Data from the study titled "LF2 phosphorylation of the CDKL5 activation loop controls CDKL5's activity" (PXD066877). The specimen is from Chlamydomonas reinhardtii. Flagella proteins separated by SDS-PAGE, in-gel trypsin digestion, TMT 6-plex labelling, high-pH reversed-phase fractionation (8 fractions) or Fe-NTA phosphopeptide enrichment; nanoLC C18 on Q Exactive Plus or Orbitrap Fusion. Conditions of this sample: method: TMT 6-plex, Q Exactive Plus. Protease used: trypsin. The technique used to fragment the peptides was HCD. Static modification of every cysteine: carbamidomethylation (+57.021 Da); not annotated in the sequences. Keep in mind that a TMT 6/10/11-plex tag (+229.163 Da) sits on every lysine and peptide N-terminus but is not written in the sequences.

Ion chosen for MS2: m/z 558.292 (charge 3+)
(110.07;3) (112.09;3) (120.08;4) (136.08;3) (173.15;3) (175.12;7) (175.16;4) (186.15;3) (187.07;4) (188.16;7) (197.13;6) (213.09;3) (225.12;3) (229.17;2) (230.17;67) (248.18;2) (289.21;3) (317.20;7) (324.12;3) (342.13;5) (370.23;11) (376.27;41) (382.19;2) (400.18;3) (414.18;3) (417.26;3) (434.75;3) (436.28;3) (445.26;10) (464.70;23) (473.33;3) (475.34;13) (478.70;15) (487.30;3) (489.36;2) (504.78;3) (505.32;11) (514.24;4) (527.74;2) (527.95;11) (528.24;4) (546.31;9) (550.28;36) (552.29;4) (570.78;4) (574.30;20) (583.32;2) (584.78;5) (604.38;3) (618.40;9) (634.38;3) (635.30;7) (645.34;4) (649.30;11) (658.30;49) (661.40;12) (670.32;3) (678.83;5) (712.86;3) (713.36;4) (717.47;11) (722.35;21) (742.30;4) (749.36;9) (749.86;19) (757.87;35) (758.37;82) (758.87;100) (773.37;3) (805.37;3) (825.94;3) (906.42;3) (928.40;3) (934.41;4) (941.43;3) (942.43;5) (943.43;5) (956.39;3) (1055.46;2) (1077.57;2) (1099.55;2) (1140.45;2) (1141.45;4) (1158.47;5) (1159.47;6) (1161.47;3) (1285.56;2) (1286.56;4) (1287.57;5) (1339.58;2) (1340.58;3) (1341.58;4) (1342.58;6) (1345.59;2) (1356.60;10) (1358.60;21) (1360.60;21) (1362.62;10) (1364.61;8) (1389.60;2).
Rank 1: SQEACEVLEK with a sodium ion in place of a proton (+21.982 Da) (unlocalised)
Conf.: probable, 90%
Protein: AAA+ ATPase domain-containing protein (CHLRE_17g747247v5, A0A2K3CS49); Measured neutral mass: 1671.854 Da
Fragment matches:
m/z 376.27: y_1
m/z 505.32: y_2
m/z 618.40: y_3
m/z 717.47: y_4
m/z 434.75: y_5++
m/z 1099.55: y_7
m/z 550.28: y_7++
m/z 678.83: y_9++
m/z 317.20: b_1
m/z 445.26: b_2
m/z 574.30: b_3
m/z 645.34: b_4
m/z 805.37: b_5
m/z 956.39: b_6
m/z 1055.46: b_7
m/z 487.30: y_2-H2O
m/z 670.32: y_9-NH3++
m/z 289.21: a_1
m/z 417.26: a_2
m/z 546.31: a_3
m/z 928.40: a_6
m/z 552.29: parent-H2O+++
m/z 230.17: tag ion